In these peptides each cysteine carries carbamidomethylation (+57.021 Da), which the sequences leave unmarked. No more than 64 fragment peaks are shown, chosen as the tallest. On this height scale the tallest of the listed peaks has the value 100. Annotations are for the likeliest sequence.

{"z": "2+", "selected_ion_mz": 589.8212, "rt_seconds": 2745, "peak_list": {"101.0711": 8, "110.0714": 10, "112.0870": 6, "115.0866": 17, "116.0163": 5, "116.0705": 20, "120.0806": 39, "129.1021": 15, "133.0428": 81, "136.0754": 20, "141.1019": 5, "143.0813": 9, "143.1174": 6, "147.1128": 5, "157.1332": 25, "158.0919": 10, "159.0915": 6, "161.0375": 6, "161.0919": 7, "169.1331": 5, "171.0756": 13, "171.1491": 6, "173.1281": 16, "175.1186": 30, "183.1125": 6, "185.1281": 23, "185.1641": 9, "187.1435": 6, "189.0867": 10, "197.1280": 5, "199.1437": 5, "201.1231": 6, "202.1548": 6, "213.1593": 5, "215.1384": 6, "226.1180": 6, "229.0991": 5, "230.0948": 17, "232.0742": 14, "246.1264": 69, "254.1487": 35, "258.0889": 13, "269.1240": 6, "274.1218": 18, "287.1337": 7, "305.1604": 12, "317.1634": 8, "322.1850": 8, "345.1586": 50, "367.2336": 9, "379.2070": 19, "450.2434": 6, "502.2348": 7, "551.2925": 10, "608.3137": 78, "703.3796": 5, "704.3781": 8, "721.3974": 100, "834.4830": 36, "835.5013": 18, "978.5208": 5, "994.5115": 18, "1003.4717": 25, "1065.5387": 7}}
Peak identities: {"101.0711": "immonium Q", "112.0870": "immonium R-NH3", "120.0806": "immonium F", "133.0428": "immonium C(cam)", "157.1332": "a2", "158.0919": "y1-NH3", "175.1186": "y1", "185.1281": "b2", "232.0742": "int(AC)", "246.1264": "int(CI-CO)", "269.1240": "int(GTQ-H2O)", "274.1218": "int(CI)", "287.1337": "int(GTQ)", "305.1604": "y2-NH3", "317.1634": "a3", "322.1850": "y2", "345.1586": "b3", "450.2434": "y3", "551.2925": "y4", "608.3137": "y5", "704.3781": "y6-NH3", "721.3974": "y6", "834.4830": "y7", "994.5115": "y8", "1065.5387": "y9"}
Possible peptides:
- LACIIGTQFR	99%
PTMs: only the fixed ones
Elemental formula: C52H87N15O14S
Monoisotopic mass: 1177.6278 Da
Precursor mass error: +0.1 ppm
Matched intensity: 63%
Bonds covered: 9 of 9
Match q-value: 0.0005
Protein: Myeloperoxidase (MPO, P05164)
Residues: 661-670
Taxon: Homo sapiens
Peptide ends: one end was not made by the enzyme

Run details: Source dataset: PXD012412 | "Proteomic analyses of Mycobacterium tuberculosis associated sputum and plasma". The study's record names Mycobacterium tuberculosis and Homo sapiens. Sample details: extract: FASP tryptic digest. The enzyme used for digestion was trypsin. Data were collected with HCD fragmentation on Q Exactive.